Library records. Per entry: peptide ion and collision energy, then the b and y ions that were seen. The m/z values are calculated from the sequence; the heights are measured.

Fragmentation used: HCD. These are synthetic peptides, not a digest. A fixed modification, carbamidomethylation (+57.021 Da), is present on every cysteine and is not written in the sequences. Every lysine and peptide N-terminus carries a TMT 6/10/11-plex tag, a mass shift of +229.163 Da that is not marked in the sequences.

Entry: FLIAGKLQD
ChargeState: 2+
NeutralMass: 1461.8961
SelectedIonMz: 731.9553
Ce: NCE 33
mz: [377.239,487.298,490.323,544.865,601.407,603.407,665.437,674.444,732.445,789.467,860.504,973.588,1086.672]
intensity: [5,1,4,3,3,4,6,3,100,2,4,2,2]
label: ["b1","y7++","b2","b6++","b7++","b3","b8++","b4","y4","y5","y6","y7","y8"]

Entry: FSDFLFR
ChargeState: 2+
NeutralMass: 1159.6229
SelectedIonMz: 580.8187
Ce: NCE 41
mz: [175.119,322.187,377.239,435.271,464.271,579.298,582.340,697.367,726.366,784.399,839.450]
intensity: [37,5,9,3,6,100,45,3,46,7,14]
label: ["y1","y2","b1","y3","b2","b3","y4","y5","b4","y6","b5"]

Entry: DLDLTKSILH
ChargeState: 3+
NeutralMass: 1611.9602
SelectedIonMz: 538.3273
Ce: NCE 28
mz: [156.077,269.161,469.277,520.837,572.853,573.308,616.369,634.892,672.911,686.392,729.453]
intensity: [35,11,2,7,9,9,20,1,59,2,100]
label: ["y1","y2","y4","y7++","b6++","b3","b7++","y9++","b8++","b4","b9++"]